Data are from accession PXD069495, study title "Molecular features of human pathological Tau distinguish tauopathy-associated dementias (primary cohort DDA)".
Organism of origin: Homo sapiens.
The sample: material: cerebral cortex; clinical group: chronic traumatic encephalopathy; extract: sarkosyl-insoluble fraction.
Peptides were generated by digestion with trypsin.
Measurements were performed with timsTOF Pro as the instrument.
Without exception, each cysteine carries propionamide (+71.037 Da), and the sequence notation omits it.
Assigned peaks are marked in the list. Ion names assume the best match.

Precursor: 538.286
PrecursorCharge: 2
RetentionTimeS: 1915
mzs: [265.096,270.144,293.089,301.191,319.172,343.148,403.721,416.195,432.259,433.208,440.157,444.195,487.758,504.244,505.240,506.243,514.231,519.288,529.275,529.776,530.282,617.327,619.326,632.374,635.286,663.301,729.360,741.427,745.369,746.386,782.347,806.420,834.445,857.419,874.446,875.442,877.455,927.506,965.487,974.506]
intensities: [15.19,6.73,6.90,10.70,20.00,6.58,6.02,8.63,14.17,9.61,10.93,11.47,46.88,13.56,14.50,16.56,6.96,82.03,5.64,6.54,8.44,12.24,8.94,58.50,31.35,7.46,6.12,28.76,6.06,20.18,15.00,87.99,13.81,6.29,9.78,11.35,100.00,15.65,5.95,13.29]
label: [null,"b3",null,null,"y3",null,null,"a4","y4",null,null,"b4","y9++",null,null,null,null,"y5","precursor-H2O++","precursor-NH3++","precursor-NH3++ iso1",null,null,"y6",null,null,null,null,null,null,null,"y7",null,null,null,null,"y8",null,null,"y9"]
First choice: TPACISLGSR
Estimated probability: 0.99
Close rivals: -
PTMs: only the fixed ones; Formula: C44H78N14O15S; Intensity explained: 60%; Bond coverage: 7 of 9; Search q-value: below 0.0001; Protein's organism: Homo sapiens; Cleavage: one end was not made by the enzyme